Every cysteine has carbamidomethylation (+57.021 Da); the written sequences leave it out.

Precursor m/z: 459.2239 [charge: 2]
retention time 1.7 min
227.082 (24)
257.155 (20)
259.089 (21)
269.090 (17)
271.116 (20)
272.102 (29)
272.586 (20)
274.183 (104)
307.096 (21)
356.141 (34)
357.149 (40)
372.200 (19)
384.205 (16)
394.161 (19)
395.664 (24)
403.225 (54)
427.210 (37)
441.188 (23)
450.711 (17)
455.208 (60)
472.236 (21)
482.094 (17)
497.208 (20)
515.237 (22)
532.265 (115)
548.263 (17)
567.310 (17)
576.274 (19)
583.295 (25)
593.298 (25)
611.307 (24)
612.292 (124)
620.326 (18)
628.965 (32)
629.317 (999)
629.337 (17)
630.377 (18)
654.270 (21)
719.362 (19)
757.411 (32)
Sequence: CKPEEVR (very high, 99%)
Chemical formula: C37H64N12O13S
Matched intensity: 76%
Bond coverage: 5 of 6
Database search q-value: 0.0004
Measured neutral mass: 916.433 Da
Ions assigned:
629.317	y5
612.292	y5-NH3
532.265	y4
274.183	y2
455.208	int PEEV
403.225	y3
356.141	int PEE
757.411	y6
272.102	b2-NH3
611.307	y5-H2O
515.237	y4-NH3
259.089	int EE
497.208	b4-H2O
257.155	y2-NH3
271.116	b2-H2O
450.711	precursor-NH3(2+)

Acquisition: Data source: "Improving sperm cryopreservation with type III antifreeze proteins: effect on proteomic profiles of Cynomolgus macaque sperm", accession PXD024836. The sample: organism: Macaca fascicularis; material: sperm. The proteins underwent trypsin digestion. The mass spectrometer used for acquisition was timsTOF Pro.